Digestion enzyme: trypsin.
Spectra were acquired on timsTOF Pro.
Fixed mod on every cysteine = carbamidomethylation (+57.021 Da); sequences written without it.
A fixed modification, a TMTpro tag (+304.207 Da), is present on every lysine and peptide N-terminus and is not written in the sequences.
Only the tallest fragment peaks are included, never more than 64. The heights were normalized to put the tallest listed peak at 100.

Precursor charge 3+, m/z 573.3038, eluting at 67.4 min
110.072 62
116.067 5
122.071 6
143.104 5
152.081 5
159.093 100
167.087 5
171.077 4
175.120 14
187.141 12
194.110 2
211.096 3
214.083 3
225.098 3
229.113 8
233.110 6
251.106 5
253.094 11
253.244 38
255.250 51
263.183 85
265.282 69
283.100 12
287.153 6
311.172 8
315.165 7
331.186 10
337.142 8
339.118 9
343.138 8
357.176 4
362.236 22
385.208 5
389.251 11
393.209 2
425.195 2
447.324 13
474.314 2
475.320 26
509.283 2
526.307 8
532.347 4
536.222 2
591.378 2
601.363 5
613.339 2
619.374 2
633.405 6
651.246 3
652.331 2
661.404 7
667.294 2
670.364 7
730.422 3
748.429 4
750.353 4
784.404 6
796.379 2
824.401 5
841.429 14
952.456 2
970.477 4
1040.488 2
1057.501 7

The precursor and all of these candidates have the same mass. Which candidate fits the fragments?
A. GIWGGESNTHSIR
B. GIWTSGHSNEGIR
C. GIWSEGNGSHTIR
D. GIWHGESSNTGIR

Select C (GIWSEGNGSHTIR). Matching the b and y ions to the spectrum gives 6 for A, 5 for B, 13 for C and 5 for D.

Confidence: 99%
Peak annotations:
- 159.09: imm. W
- 110.07: imm. H
- 475.32: b2
- 362.24: b1
- 841.43: y8
- 175.12: y1
- 447.32: a2
- 389.25: y3
- 526.31: y4
- 1057.50: y10
- 661.40: b3
- 670.36: y6
- 784.40: y7
- 633.41: a3
- 824.40: y8-NH3
- 970.48: y9
- 748.43: b4
- 730.42: b4-H2O
- 225.10: int SH
- 509.28: y4-NH3
- 952.46: y9-H2O
- 613.34: y5
- 1040.49: y10-NH3